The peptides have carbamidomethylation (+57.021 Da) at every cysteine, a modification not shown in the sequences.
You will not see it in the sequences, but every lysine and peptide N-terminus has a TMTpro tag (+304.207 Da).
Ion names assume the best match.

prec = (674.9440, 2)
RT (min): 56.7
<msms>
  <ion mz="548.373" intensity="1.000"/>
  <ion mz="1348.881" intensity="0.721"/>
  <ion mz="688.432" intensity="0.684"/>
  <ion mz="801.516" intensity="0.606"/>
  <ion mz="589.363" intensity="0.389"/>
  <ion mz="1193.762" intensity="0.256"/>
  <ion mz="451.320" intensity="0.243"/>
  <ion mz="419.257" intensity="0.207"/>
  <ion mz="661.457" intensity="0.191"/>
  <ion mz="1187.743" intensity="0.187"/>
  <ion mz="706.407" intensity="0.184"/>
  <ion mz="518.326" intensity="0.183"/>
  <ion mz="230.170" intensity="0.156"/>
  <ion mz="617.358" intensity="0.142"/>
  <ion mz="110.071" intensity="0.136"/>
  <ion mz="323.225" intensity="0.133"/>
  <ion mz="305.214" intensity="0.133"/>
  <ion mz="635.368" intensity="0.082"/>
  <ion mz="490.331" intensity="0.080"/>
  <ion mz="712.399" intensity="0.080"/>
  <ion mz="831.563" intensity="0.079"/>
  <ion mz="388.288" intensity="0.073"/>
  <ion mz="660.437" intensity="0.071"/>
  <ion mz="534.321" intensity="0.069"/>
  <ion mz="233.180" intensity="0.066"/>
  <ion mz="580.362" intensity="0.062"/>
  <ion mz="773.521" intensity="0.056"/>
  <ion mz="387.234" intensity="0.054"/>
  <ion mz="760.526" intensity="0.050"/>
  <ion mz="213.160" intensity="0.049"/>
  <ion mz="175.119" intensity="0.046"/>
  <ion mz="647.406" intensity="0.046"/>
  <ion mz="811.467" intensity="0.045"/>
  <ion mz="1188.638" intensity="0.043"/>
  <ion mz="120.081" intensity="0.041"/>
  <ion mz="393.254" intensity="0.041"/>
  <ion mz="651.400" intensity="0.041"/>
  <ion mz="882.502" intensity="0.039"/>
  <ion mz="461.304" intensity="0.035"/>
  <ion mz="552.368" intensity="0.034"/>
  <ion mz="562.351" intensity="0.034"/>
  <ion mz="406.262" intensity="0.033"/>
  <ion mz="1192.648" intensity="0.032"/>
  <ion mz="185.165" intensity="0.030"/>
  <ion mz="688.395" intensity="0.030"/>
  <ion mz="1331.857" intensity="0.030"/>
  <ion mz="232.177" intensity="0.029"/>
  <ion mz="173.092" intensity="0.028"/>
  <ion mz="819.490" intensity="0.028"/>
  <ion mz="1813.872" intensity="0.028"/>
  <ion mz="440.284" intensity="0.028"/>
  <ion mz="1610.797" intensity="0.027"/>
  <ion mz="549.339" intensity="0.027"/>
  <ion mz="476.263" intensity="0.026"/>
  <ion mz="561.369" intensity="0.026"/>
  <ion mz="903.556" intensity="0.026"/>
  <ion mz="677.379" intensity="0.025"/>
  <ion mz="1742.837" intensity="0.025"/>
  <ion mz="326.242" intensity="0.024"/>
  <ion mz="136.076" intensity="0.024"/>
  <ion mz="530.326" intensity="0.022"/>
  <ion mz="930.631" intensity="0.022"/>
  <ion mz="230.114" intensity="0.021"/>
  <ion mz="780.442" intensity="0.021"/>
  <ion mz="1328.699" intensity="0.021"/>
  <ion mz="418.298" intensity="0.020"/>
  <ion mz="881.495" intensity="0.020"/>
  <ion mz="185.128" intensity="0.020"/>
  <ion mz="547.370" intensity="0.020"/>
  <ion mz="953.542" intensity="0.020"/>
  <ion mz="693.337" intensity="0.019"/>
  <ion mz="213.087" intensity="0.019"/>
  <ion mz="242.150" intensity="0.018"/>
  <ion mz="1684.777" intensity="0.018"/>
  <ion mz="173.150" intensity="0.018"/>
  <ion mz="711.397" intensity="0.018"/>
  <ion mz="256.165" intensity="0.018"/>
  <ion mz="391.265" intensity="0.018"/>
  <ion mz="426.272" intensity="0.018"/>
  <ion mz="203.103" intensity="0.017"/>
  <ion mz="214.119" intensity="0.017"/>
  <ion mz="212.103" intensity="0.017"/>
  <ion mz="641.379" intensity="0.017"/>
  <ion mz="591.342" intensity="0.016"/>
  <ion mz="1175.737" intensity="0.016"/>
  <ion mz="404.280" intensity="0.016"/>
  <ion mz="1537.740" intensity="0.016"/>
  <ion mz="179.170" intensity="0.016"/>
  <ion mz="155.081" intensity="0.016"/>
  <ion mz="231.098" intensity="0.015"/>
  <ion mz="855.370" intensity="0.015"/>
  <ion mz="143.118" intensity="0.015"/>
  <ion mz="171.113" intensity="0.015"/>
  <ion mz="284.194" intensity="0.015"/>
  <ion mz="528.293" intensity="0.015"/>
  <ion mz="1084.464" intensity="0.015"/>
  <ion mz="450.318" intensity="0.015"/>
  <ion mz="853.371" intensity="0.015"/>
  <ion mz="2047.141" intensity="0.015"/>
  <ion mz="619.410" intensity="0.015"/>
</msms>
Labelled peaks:
  451.320 y1+ +K
  548.373 y2+ +P
  661.457 y3+ +I
  760.526 y4+ +V
  831.563 y5+ +A
  930.631 y6+ +V
  419.257 b1+ +N
  518.326 b2+ +V
  589.363 b3+ +A
  688.432 b4+ +V
  801.516 b5+ +I
  391.265 a1+
  490.331 a2+
  561.369 a3+
  660.437 a4+
  773.521 a5+
  1348.881 prec+
  143.118 int. VA-CO
  171.113 int. VA
  185.165 int. VI-CO
  213.160 int. VI
  305.214 whole tag
Peptide call: NVAVIPK
Reliability: firm
Modified residues: only the fixed ones
Backbone bonds with an ion: 6 of 6
Observed mass: 1347.873 Da

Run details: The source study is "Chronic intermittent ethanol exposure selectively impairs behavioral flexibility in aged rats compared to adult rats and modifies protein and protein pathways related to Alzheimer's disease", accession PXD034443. The material is from Rattus norvegicus. Sample conditions: material: hippocampus; time: young adult (8 weeks old at start); tmt mix: ethanol gavage and water gavage rats; fraction: 13. Proteolytic enzyme: trypsin. Measurements were performed with Q Exactive HF as the instrument.